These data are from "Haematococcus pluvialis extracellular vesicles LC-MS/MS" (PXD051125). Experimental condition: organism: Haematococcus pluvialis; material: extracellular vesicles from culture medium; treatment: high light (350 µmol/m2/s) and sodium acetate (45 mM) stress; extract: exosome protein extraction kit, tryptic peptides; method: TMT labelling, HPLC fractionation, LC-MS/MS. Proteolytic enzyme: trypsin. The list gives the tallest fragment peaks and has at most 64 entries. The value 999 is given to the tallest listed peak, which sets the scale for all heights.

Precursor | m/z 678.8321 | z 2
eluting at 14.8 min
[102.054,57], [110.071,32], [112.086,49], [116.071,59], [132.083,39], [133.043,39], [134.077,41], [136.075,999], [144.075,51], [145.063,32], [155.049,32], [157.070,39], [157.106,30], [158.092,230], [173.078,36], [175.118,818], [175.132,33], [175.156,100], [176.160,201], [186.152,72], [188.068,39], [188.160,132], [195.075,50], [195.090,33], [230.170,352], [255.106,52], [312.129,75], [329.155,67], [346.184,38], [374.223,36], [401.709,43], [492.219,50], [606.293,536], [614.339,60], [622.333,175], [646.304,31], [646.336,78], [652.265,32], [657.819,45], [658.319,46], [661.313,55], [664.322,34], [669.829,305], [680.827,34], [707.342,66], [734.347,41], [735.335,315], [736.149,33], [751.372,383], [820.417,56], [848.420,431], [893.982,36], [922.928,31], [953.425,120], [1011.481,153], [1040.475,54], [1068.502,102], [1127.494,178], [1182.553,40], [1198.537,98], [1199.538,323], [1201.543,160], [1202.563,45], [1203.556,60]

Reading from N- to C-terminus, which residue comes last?
R, arginine.

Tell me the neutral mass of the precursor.
The calculation (m/z − 1.00728) × 2 returns 1355.650 Da.

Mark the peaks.
  175.118 y1
  346.184 y3
  622.333 y5
  751.372 y6
  953.425 y8
  1040.475 y9
  606.293 b4
  735.335 b5
  848.420 b6
  1011.481 b7
  1068.502 b8
  1182.553 b9
  158.092 y1-NH3
  329.155 y3-NH3
  492.219 y4-NH3
  734.347 y6-NH3
  707.342 a5
  669.829 parent-H2O++
  102.054 imm(E)
  112.086 imm(R-NH3)
  136.075 imm(Y)
  230.170 intact tag

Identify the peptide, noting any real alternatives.
(tmt)-SSSDELYGNR (prob. 0.99)

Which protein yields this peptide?
GH10 domain-containing protein (HaLaN_00034, A0A699YEZ6, Haematococcus lacustris), residues 119 to 128.

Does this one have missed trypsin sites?
No missed sites.

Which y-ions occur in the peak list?
y1, y3, y5, y6, y8 and y9.